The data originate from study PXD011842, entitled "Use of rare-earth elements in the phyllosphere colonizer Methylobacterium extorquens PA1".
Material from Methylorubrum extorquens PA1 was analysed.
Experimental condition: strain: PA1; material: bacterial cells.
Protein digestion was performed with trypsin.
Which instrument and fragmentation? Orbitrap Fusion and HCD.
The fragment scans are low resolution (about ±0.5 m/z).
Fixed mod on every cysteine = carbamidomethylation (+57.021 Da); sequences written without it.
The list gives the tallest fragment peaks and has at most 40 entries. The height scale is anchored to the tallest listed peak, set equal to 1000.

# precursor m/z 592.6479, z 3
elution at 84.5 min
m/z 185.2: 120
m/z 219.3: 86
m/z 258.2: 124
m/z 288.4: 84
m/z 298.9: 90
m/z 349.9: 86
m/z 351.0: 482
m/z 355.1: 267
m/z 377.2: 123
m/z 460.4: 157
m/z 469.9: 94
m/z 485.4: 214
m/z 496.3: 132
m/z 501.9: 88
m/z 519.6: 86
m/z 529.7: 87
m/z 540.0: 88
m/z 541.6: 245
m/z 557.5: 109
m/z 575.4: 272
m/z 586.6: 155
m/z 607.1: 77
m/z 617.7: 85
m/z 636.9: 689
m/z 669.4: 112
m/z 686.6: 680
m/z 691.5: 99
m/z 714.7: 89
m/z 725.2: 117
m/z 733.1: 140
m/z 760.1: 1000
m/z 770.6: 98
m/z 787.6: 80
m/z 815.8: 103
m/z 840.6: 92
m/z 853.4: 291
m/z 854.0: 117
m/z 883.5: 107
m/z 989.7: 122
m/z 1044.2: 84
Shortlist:
* AGEFVTLRDVIDEVGR (confidence 99%)
PTMs: none
Chemical formula: C77H126N22O26
Monoisotopic mass: 1774.9214 Da
Error: +0.3 ppm
Intensity explained: 52%
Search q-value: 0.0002
Protein match: Arginine--tRNA ligase (argS, A9W7L3)
Position in protein: 402-417
Order not shown by the fragments: G2-E3, R8-D9, V10-I11, E13-R16
Annotated peaks: b3+ at 258.2, y5++ at 288.4, y4+ at 460.4, y9++ at 529.7, y5-H2O+ at 557.5, y5+ at 575.4, y10++ at 586.6, y11++ at 636.9, y12++ at 686.6, y13++ at 760.1, y7+ at 787.6, y15++ at 853.4, b9+ at 989.7